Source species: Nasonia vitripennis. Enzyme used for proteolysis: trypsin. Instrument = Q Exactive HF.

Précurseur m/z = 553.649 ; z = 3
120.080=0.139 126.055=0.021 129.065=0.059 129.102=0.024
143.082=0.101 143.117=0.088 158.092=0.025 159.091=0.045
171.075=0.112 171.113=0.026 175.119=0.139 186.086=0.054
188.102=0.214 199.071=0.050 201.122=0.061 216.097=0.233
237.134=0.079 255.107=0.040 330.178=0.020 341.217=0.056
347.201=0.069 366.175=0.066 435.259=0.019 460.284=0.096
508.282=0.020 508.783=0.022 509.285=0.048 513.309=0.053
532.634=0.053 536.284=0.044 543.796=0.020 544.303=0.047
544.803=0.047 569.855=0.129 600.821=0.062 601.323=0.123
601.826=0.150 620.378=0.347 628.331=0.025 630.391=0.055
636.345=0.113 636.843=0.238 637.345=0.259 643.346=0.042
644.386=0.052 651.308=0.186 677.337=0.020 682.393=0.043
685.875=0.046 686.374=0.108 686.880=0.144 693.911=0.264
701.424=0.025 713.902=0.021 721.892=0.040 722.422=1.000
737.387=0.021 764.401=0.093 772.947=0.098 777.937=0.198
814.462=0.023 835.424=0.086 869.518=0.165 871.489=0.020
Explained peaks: 120.080 = imm F, 129.065 = internal AG, 143.082 = internal AA, 143.117 = internal GL-CO, 158.092 = y1-NH3, 171.113 = internal GL, 175.119 = y1, 188.102 = a2, 199.071 = b2-NH3, 216.097 = b2, 255.107 = b3-H2O, 330.178 = y3-NH3, 347.201 = y3, 435.259 = y9²⁺, 460.284 = y4, 513.309 = y10²⁺, 569.855 = y11²⁺, 620.378 = y12²⁺, 630.391 = y6, 693.911 = y13²⁺, 701.424 = y7, 713.902 = y14-NH3²⁺, 722.422 = y14²⁺, 772.947 = y15²⁺, 869.518 = y9
Match: NTGFTLRPAAGLLTAR
Posterior probability: 99%
Other possibilities: none in contention
Formula: C73H123N23O21; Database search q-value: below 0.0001